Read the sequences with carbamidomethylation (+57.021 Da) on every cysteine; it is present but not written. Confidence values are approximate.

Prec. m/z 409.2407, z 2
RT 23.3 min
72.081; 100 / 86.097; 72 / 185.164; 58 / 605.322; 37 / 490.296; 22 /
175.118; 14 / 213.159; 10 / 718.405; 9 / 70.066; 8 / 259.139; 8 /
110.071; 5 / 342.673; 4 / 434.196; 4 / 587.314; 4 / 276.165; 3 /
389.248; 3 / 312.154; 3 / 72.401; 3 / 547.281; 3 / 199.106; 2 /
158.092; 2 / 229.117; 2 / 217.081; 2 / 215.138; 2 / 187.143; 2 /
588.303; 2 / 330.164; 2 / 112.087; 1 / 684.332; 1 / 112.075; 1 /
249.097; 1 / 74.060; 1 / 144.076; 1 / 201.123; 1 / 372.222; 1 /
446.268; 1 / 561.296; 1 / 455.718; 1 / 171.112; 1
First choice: VLDTITR [99%]
PTMs: none
Molecular formula: C35H64N10O12
Bond coverage: 6 of 6
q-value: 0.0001
Assignments:
Imm-V 72.081
Imm-T 74.060
Imm-L/I 86.097
Imm-R-NH3 112.087
y1-NH3+ 158.092
y1+ 175.118
a2+ 185.164
internal-TI-CO 187.143
internal-LD-CO 201.123
b2+ 213.159
internal-TI 215.138
internal-DT 217.081
internal-LD 229.117
y2-NH3+ 259.139
y2+ 276.165
internal-LDT-H2O 312.154
internal-LDT 330.164
y3-NH3+ 372.222
y3+ 389.248
y4+ 490.296
y5-H2O+ 587.314
y5+ 605.322
y6+ 718.405

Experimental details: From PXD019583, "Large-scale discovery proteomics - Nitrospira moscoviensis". The material is from Nitrospira moscoviensis. Sample details: run type: fraction series; strain: M-1; genome: NZ_CP011801.1; material: cells; medium: NOB mineral salts medium with nitrite; setting: membrane bioreactor, steady state; extract: soluble protein fraction, high pH reversed-phase fractionated; fraction: high pH fraction 4. Digest: trypsin. MS used: Q Exactive.